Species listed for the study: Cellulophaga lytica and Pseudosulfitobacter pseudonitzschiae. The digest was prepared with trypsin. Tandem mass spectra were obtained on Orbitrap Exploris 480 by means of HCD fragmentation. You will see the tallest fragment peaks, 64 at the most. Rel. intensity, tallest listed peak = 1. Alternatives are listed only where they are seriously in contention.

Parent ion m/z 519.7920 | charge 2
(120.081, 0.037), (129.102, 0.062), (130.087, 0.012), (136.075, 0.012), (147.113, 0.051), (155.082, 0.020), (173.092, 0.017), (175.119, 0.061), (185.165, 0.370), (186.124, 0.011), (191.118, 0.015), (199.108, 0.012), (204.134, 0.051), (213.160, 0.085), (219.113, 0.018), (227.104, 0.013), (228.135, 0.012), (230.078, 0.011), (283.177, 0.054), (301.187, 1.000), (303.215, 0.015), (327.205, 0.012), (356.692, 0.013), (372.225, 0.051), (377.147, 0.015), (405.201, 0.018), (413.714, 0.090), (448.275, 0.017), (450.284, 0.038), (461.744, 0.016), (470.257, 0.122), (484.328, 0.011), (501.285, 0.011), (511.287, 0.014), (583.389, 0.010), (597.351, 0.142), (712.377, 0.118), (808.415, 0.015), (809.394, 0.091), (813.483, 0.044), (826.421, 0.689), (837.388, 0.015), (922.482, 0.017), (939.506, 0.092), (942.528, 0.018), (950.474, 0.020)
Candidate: VINDFFKR [very high]
Chemical formula: C49H75N13O12; Calculated monoisotopic mass: 1037.5658 Da; Precursor error: +3.5 ppm; Cleavages seen: 7 of 7; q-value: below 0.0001; Protein: Phosphoribosylformylglycinamidine synthase (purL, F0RIM6); Location: 1062-1069; Observed mass: 1037.569 Da
What each peak is: [(826.421, "y6"), (185.165, "a2"), (597.351, "y4"), (470.257, "y7++"), (712.377, "y5"), (939.506, "y7"), (809.394, "y6-NH3"), (413.714, "y6++"), (213.160, "b2"), (175.119, "y1"), (450.284, "y3"), (120.081, "imm(F)"), (405.201, "y6-NH3++"), (922.482, "y7-NH3"), (461.744, "y7-NH3++"), (808.415, "y6-H2O"), (303.215, "y2"), (377.147, "int(NDF)"), (356.692, "y5++"), (228.135, "int(IN)"), (327.205, "b3"), (230.078, "int(ND)")]